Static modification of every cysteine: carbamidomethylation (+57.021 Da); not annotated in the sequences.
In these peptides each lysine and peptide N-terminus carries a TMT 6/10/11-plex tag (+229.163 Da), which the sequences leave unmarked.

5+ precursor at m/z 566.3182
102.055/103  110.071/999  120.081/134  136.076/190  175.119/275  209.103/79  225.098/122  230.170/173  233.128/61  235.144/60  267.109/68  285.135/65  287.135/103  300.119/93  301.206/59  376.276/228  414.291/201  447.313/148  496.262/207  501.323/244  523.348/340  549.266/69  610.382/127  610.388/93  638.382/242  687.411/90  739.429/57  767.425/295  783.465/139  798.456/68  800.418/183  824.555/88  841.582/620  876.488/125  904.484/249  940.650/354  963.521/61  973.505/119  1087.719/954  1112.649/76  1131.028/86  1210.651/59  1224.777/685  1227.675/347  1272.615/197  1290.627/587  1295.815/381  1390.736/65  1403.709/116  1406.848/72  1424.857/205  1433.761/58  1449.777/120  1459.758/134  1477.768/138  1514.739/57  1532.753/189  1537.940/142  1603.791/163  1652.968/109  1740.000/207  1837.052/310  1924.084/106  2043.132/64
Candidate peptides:
1) AISHEHSPSDLEAHFVPLVKR | 0.99
Elemental formula: C122[13C]8H205N33[15N]2O35
Calculated monoisotopic mass: 2826.5546 Da
Cleavages seen: 17 of 20
Protein match: Serine/threonine-protein phosphatase 2A 65 kDa regulatory subunit A alpha isoform (PPP2R1A, P30153)
Neutral mass: 2826.555 Da
What each peak is:
110.071  immonium H
1087.719  y7
1224.777  y8
841.582  y5
1290.627  b10
1295.815  y9
940.650  y6
1837.052  y14
767.425  b5
175.119  y1
904.484  b6
501.323  b3
638.382  b4
1740.000  y13
496.262  b7++
1424.857  y10
414.291  b2
1272.615  b10-H2O
1532.753  b12
230.170  cleaved tag
1603.791  b13
1537.940  y11
120.081  immonium F
876.488  a6
225.098  int. SH
973.505  b7-H2O
1403.709  b11
1652.968  y12
1924.084  y15
102.055  immonium E
300.119  int. PSD
610.388  a4
824.555  y5-NH3
209.103  int. AH
1406.848  y10-H2O
267.109  int. HE
285.135  int. HF
2043.132  y16-H2O
301.206  b1
1514.739  b12-H2O
739.429  a5

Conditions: organism=Homo sapiens. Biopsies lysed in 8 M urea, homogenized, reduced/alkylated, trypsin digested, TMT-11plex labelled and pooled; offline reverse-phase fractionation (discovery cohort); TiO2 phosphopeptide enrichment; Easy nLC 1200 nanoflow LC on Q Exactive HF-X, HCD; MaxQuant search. Conditions of this sample: material: esophageal biopsy; multiplexed: Barrett's esophagus, paired adjacent normal and non-Barrett's control biopsies. Proteolytic enzyme: trypsin. Instrument = Q Exactive HF-X. Peaks come from MaxQuant's processed lists, in which most multiply charged fragments are given as 1+.